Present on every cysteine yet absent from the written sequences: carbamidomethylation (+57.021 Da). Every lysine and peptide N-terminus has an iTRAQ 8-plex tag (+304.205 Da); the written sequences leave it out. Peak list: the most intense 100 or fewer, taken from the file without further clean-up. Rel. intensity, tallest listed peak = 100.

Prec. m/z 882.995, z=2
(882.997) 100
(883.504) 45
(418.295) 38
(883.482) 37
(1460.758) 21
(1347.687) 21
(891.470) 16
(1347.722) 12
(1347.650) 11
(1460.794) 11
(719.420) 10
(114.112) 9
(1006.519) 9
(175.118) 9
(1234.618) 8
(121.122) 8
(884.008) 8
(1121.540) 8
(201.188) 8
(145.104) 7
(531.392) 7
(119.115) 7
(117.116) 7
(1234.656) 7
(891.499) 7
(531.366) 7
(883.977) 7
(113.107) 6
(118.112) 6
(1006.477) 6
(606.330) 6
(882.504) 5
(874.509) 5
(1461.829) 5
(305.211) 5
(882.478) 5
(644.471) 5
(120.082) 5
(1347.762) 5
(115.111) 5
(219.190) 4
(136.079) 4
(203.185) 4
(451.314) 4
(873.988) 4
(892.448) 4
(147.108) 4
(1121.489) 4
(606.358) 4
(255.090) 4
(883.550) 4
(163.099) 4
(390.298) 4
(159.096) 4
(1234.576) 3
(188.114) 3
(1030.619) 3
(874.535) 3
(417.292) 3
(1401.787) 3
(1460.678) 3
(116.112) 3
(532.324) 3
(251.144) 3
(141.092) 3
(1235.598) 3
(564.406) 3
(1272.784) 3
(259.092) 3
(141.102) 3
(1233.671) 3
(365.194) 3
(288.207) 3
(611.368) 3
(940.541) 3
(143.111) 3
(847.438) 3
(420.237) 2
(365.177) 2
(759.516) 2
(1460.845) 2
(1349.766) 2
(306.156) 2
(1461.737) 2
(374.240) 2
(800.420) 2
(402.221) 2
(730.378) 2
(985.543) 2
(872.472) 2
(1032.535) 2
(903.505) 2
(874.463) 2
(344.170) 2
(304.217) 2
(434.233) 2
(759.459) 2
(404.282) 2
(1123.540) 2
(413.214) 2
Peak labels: y1+ at 175.12 | y2+ at 306.16 | y4+ at 532.32 | y8+ at 891.47 | y9+ at 1006.48 | y10+ at 1121.54 | y11+ at 1234.62 | y12+ at 1347.69 | b1+ at 418.30 | b3+ at 644.47 | b5+ at 874.51 | b9+ at 1233.67 | y3-NH3+ at 402.22 | a1+ at 390.30 | p-H2O++ at 873.99 | p-NH3++ at 874.46 | p++ at 883.00 | intact tag at 305.21 | reporter at 113.11 | reporter at 114.11 | reporter at 115.11 | reporter at 116.11 | reporter at 117.12 | reporter at 118.11 | reporter at 119.12 | reporter at 121.12 | p++ 13C at 883.50 | p++ 13C2 at 884.01
Candidate sequences: {"ILLDDGTSNILMR": 0.99}
Elemental formula: C69[13C]7H133N20[15N]O24S | Share of listed intensity explained: 50% | Backbone bonds with an ion: 8 of 12 | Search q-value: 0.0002 | Measured neutral mass: 1763.975 Da

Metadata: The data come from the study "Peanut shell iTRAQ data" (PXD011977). Species: Arachis hypogaea. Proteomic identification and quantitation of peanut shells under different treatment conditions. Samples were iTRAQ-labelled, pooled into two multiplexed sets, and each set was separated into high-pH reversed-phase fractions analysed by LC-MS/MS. Conditions of this sample: run type: fraction series; material: shell; extract: high-pH reversed-phase peptide fraction; itraq channels: mixed treatment conditions. Protease: trypsin. Source instrument: TripleTOF 5600.